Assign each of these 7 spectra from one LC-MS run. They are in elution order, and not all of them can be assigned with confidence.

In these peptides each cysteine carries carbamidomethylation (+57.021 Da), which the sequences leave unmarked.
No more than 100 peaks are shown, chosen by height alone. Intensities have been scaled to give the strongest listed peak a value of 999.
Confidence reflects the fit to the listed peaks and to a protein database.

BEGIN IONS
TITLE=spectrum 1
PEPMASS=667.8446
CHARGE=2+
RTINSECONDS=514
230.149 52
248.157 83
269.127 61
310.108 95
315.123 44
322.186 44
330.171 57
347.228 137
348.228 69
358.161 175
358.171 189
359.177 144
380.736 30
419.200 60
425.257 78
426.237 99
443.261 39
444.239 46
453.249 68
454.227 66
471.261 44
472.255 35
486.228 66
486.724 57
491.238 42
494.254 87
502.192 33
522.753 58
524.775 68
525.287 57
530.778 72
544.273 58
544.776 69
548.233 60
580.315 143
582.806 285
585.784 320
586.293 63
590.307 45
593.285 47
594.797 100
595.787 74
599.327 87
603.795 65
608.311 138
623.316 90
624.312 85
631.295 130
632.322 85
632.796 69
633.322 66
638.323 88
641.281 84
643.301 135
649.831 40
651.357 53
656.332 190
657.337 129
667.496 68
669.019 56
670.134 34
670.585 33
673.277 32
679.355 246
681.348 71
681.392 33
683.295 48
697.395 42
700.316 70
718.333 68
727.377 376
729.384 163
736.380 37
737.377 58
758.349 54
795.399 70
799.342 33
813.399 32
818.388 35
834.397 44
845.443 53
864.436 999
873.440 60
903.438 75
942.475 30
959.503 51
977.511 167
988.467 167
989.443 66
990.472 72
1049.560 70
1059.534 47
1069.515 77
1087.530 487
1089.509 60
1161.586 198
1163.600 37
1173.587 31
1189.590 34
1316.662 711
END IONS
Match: no peptide assigned

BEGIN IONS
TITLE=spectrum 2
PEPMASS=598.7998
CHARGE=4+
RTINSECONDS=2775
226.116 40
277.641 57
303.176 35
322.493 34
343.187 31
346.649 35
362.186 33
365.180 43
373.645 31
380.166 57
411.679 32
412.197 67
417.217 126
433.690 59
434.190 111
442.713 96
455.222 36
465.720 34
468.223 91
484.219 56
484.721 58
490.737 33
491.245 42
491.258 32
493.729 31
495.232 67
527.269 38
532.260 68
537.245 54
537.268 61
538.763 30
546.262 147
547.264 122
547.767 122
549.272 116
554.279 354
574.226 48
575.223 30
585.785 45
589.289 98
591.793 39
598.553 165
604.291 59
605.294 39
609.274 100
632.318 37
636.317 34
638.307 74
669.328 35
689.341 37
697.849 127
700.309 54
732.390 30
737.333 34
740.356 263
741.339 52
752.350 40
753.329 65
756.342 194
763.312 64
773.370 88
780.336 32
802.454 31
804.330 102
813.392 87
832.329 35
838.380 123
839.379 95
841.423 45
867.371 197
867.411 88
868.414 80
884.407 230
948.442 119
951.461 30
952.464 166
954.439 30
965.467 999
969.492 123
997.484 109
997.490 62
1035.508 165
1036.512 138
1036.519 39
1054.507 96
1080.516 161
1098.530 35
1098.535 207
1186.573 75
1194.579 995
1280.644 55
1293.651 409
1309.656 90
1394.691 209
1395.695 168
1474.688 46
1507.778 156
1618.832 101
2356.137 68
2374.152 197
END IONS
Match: no reliable match
Several fragments fit a peptide of similar m/z: NDKHNFQLTVTGAPQWHNQR, charge 4, m/z 598.55; its peaks: 303.18 = y2; 495.23 = b4; 554.28 = y4; 609.27 = b5; 740.36 = y5; 756.34 = b6; 868.41 = y6; 965.47 = y7; 997.48 = b8; 1036.51 = y8; 1098.54 = b9; 1194.58 = y10; 1293.65 = y11; 1394.69 = y12; 1507.78 = y13

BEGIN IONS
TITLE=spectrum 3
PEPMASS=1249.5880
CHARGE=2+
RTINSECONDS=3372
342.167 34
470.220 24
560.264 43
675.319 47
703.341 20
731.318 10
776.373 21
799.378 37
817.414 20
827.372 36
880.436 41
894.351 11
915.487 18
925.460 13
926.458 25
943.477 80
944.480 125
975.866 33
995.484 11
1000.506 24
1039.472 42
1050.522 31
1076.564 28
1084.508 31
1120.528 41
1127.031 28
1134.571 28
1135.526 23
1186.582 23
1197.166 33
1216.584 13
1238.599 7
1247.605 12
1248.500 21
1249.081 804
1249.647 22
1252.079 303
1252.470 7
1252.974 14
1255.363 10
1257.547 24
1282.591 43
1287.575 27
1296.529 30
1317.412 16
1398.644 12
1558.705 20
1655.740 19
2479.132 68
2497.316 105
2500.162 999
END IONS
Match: no peptide assigned

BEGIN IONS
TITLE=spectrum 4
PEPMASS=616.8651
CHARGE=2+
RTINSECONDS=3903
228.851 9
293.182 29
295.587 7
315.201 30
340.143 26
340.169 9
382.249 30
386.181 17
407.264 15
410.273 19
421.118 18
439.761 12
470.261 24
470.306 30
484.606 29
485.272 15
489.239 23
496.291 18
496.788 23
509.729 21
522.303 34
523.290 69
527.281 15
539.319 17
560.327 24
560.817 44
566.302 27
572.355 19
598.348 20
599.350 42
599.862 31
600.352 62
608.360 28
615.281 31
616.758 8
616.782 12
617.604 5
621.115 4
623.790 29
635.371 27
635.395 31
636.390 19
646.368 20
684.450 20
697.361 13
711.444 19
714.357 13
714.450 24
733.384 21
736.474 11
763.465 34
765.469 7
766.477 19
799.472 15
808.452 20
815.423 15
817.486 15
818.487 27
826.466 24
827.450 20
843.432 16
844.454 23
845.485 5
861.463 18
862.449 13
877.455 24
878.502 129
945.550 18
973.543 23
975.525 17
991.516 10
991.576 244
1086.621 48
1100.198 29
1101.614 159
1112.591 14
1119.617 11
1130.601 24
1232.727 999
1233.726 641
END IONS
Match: no peptide assigned

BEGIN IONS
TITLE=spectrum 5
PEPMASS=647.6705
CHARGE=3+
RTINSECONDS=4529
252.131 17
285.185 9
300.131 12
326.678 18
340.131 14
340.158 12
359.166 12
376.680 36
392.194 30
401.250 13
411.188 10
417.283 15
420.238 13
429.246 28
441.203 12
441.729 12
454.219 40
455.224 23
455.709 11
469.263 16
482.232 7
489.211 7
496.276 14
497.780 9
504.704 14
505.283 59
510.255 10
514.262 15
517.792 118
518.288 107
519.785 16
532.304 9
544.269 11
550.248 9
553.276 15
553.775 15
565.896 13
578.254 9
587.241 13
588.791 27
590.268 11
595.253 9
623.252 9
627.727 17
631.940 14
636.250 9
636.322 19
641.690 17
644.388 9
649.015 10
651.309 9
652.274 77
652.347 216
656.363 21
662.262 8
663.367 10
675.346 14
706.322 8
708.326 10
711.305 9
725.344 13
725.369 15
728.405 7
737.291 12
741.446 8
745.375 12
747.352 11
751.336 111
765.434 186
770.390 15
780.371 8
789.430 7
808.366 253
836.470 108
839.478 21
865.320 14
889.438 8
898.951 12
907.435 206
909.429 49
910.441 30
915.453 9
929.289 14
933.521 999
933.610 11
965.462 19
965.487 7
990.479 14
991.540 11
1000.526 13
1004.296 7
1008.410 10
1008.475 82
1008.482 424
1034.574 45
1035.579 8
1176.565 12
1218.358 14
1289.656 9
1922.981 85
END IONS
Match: unassigned

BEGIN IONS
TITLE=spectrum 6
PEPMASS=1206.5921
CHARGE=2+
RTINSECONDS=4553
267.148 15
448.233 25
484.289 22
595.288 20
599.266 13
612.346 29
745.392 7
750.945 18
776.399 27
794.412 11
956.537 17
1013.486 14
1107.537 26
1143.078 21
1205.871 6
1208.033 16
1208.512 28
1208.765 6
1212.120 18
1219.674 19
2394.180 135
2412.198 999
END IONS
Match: no peptide assigned

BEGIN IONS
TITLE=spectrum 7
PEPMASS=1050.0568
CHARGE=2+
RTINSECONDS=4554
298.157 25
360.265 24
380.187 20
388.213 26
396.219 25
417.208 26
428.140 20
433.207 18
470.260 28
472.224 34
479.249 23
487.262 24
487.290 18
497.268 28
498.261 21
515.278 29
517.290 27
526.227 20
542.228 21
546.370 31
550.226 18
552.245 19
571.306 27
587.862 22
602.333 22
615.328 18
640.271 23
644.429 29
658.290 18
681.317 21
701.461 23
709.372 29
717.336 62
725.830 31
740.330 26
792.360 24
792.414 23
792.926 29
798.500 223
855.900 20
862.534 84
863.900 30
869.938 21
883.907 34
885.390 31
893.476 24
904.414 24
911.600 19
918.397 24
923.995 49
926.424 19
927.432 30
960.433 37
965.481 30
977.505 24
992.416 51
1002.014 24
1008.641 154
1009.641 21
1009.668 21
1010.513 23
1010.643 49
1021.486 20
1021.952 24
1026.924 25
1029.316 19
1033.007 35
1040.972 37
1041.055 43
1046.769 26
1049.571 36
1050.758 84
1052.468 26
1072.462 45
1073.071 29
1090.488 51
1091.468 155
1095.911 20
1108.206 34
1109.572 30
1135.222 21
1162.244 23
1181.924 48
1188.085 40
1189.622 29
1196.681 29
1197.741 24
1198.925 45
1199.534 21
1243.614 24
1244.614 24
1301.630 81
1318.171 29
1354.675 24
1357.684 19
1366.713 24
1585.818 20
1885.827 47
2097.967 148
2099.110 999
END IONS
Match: no confident match

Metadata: The sample was sourced from Flavobacterium johnsoniae. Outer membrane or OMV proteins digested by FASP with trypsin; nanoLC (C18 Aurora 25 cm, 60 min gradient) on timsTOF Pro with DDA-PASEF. Conditions of this sample: medium: CYE medium. Proteins were subjected to digestion with trypsin. Acquisition instrument: timsTOF Pro.